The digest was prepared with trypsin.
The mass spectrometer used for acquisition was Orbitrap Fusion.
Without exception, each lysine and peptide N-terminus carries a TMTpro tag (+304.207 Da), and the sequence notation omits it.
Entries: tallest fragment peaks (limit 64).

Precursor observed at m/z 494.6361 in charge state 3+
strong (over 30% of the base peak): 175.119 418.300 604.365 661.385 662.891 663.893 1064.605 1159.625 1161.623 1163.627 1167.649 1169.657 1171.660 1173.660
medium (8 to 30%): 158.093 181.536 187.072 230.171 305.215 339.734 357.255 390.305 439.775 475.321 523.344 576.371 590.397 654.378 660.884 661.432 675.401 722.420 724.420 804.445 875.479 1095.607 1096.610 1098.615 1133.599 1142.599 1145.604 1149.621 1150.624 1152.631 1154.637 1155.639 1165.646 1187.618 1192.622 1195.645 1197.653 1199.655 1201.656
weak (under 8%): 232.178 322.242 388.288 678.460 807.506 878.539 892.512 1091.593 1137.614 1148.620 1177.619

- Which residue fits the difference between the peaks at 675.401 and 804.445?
  The match is glutamate (E): gap 129.044, residue mass 129.043.

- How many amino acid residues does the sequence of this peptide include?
  Residues: 8.

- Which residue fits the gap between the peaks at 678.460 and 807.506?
  The spacing of 129.046 matches glutamate (E), whose residue mass is 129.043.

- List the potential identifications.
  - IGEAEAKR (prob. 99%)

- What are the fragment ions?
  y1 175.119, y3 678.460, y3²⁺ 339.734, y4 807.506, y5 878.539, y5²⁺ 439.775, y7 1064.605, b1 418.300, b2 475.321, b3 604.365, b4 675.401, b5 804.445, b6 875.479, y1-NH3 158.093, y2-NH3 590.397, y3-NH3 661.432, a1 390.305, a3 576.371, whole tag 305.215

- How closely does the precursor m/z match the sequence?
  We calculate m/z 494.6359, so the error is +0.4 ppm.

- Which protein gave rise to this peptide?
  Flotillin-1 (Flot1, O08917), residues 178 to 185 (not unique: other genes encoding it, 1).